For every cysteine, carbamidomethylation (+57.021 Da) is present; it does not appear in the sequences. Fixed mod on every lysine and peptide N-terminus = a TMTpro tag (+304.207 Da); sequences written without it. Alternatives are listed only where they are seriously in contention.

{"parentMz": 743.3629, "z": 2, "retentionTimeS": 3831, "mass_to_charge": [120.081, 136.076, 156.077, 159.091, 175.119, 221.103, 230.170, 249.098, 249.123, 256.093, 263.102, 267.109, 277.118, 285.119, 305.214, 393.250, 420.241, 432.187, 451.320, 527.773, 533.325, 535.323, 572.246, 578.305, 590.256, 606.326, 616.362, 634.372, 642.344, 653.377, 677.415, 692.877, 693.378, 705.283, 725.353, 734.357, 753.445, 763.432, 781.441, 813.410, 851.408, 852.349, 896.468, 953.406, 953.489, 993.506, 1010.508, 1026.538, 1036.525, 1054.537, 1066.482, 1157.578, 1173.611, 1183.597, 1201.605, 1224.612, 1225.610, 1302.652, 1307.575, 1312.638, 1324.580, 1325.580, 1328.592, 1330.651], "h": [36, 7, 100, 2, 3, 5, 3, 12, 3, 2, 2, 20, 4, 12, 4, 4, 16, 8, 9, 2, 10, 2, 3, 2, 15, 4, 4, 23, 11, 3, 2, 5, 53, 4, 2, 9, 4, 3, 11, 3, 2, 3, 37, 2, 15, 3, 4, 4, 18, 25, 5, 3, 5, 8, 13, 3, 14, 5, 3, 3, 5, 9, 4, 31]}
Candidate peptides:
1) DLTFDGTFEH (0.99)
Molecular formula: C61[13C]7H97N13[15N]2O22
Error: +0.3 ppm
Explained intensity: 71%
Cleavages seen: 9 of 9
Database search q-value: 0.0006
Protein: Plexin-B1 (Plxnb1, Q8CJH3)
Measured neutral mass: 1484.711 Da
Order taken from the database: none
Assignments: [(120.081, "imm. F"), (156.077, "y1"), (249.123, "int(TF)"), (263.102, "int(FD)"), (267.109, "y2-18"), (277.118, "int(FE)"), (285.119, "y2"), (305.214, "whole tag"), (420.241, "b1"), (432.187, "y3"), (533.325, "b2"), (572.246, "y5-18"), (590.256, "y5"), (616.362, "b3-18"), (634.372, "b3"), (705.283, "y6"), (734.357, "precursor-18^2"), (753.445, "a4"), (763.432, "b4-18"), (781.441, "b4"), (852.349, "y7"), (896.468, "b5"), (953.406, "y8"), (953.489, "b6"), (1026.538, "a7"), (1036.525, "b7-18"), (1054.537, "b7"), (1066.482, "y9"), (1173.611, "a8"), (1183.597, "b8-18"), (1201.605, "b8"), (1302.652, "a9"), (1312.638, "b9-18"), (1330.651, "b9")]

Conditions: The sample originates from Mus musculus. Sample details: extract: streptavidin-enriched biotinylated proteins; fraction: fraction 3. Proteins were proteolysed with trypsin. Precursor fragmentation: HCD.